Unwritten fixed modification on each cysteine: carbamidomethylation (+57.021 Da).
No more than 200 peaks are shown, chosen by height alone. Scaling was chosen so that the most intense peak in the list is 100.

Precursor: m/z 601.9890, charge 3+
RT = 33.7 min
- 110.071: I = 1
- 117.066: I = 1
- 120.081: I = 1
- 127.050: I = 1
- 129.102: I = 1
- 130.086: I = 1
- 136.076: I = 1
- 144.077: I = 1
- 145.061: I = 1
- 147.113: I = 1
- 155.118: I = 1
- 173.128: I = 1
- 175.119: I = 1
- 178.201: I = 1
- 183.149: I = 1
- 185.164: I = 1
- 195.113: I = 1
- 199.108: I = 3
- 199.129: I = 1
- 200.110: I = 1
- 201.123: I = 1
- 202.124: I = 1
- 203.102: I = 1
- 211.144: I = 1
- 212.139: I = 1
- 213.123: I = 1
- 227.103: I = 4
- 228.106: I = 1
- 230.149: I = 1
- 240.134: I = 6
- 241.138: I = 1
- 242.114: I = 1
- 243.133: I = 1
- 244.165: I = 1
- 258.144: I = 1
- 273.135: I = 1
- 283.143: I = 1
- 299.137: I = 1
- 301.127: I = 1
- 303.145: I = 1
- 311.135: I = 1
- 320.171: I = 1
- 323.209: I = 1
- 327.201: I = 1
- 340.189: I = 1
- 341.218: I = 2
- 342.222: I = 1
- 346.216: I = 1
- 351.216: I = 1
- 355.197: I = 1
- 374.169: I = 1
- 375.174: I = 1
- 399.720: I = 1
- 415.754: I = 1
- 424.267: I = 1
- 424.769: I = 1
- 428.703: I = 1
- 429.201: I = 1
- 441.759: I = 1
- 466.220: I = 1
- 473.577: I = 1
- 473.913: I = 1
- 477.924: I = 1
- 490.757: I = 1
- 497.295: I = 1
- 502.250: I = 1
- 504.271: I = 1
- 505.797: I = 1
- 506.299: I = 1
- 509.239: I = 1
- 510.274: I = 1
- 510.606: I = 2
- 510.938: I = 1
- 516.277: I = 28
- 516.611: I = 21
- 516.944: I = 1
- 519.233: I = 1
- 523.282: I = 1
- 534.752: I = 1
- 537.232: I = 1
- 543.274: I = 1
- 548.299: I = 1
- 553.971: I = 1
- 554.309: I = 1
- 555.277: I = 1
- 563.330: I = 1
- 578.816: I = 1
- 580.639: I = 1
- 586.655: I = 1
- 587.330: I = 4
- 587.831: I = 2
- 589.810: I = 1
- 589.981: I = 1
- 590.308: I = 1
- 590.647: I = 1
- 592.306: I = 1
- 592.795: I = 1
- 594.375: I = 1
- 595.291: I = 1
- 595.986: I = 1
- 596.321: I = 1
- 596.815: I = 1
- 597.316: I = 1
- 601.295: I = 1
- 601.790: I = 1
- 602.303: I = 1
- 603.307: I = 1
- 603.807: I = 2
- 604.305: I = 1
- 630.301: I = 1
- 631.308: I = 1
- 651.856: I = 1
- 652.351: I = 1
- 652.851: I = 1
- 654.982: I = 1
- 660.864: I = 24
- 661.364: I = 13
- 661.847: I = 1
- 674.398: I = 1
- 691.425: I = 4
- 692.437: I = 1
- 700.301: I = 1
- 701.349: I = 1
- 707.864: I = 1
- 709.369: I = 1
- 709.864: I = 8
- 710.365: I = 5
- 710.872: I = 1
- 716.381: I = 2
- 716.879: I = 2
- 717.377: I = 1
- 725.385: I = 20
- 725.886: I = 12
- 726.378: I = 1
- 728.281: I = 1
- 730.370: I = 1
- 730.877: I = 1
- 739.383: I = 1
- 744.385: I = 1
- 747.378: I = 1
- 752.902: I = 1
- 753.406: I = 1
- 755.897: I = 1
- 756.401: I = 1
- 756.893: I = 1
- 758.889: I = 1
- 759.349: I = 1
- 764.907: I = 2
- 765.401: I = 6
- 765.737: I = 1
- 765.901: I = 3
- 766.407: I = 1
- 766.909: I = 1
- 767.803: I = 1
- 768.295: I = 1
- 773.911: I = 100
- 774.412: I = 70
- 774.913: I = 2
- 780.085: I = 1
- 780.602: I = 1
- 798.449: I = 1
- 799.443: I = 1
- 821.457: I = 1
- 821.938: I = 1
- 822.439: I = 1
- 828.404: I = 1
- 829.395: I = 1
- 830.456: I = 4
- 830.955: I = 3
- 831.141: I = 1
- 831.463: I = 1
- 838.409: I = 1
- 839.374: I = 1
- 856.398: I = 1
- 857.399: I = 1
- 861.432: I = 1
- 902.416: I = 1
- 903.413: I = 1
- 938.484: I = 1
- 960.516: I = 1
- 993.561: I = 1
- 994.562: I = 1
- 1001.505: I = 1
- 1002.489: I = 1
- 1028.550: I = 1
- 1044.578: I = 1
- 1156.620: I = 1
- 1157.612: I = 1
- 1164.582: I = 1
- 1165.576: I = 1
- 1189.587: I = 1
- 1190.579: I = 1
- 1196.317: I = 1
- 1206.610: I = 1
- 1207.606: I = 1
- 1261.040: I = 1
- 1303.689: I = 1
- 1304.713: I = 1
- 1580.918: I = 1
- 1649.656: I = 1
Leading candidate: GSLPEFYYRPPRPPK (0.99)
PTMs: none | Calculated monoisotopic mass: 1802.9468 Da | Backbone bonds with an ion: 12 of 14 | Observed mass: 1802.945 Da | Order not shown by the fragments: G1-S2, P11-R12
Annotated peaks:
147.113	y1
244.165	y2
341.218	y3
594.375	y5
691.425	y6
346.216	y6++
424.267	y7++
505.797	y8++
587.330	y9++
660.864	y10++
725.385	y11++
773.911	y12++
516.277	y12+++
830.456	y13++
553.971	y13+++
145.061	b2
258.144	b3
355.197	b4
129.102	y1-H2O
130.086	y1-NH3
323.209	y3-H2O
674.398	y6-NH3
415.754	y7-NH3++
993.561	y8-NH3
1156.620	y9-NH3
578.816	y9-NH3++
1303.689	y10-NH3
652.351	y10-NH3++
716.381	y11-H2O++
716.879	y11-NH3++
764.907	y12-H2O++
765.401	y12-NH3++
821.938	y13-NH3++
127.050	b2-H2O
240.134	b3-H2O
117.066	a2
230.149	a3
327.201	a4
595.986	parent-H2O+++
173.128	int(SL-CO)
183.149	int(LP-CO)
195.113	int(PP)
199.108	int(PE-CO)
201.123	int(SL)
211.144	int(LP)
227.103	int(PE)
320.171	int(YR)
340.189	int(LPE)
351.216	int(RPP)
374.169	int(PEF)
537.232	int(PEFY)
630.301	int(FYYR)
700.301	int(PEFYY)
856.398	int(PEFYYR)
120.081	immonium F
136.076	immonium Y
200.110	int(PE-CO) 13C
228.106	int(PE) 13C
241.138	b3-H2O 13C
342.222	y3 13C
375.174	int(PEF) 13C
424.769	y7++ 13C
506.299	y8++ 13C
516.611	y12+++ 13C
516.944	y12+++ 13C2
554.309	y13+++ 13C
587.831	y9++ 13C
596.321	parent-H2O+++ 13C
631.308	int(FYYR) 13C
652.851	y10-NH3++ 13C
661.364	y10++ 13C
717.377	y11-NH3++ 13C
725.886	y11++ 13C
765.901	y12-NH3++ 13C
766.407	y12-NH3++ 13C2
766.909	y12-NH3++ 13C3
774.412	y12++ 13C
774.913	y12++ 13C2
822.439	y13-NH3++ 13C
830.955	y13++ 13C
831.463	y13++ 13C2
857.399	int(PEFYYR) 13C
994.562	y8-NH3 13C

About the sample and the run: Experimental condition: run type: standard. Spectra were acquired by HCD fragmentation. Origin: chemical peptide synthesis.